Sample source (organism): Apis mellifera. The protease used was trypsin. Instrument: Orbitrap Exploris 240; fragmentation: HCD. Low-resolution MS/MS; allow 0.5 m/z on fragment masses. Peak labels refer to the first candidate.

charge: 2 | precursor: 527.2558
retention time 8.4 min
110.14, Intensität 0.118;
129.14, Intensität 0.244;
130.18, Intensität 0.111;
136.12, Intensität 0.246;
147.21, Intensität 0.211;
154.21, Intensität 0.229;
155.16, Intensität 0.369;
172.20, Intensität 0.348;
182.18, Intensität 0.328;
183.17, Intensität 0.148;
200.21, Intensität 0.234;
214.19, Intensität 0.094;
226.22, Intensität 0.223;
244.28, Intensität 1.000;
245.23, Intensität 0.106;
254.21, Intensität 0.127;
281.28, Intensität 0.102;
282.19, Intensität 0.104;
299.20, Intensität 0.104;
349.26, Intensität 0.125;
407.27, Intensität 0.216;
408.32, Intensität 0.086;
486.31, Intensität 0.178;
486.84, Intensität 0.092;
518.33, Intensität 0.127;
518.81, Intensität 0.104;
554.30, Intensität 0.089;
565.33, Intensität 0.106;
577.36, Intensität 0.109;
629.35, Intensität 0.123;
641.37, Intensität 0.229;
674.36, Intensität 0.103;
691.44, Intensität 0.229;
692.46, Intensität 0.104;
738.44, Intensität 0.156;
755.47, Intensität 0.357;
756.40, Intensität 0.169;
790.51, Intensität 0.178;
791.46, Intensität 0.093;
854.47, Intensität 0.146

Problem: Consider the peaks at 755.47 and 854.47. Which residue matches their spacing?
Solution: Between the peaks lies a gap of 99.00, matching valine (V), for which the residue mass is 99.07.

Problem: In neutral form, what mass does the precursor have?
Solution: By the relation M = (m/z − 1.00728) × 2, M is 1052.497 Da.

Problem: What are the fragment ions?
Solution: 129.14 [y1-H2O] | 136.12 [imm(Y)] | 147.21 [y1] | 172.20 [a2] | 182.18 [b2-H2O] | 200.21 [b2] | 226.22 [y2-H2O] | 244.28 [y2] | 281.28 [b3-H2O] | 282.19 [b3-NH3] | 299.20 [b3] | 407.27 [y3] | 518.33 [precursor-H2O++] | 554.30 [y4] | 629.35 [b6-H2O] | 641.37 [y5] | 738.44 [y6-NH3] | 755.47 [y6] | 756.40 [y6 isotope] | 854.47 [y7]

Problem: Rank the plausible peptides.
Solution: QAVNSM[Oxidation]YPK
P(correct): 99%

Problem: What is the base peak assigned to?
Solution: The peak at m/z 244.28 is y2: the last 2 residues (PK), charge 1+.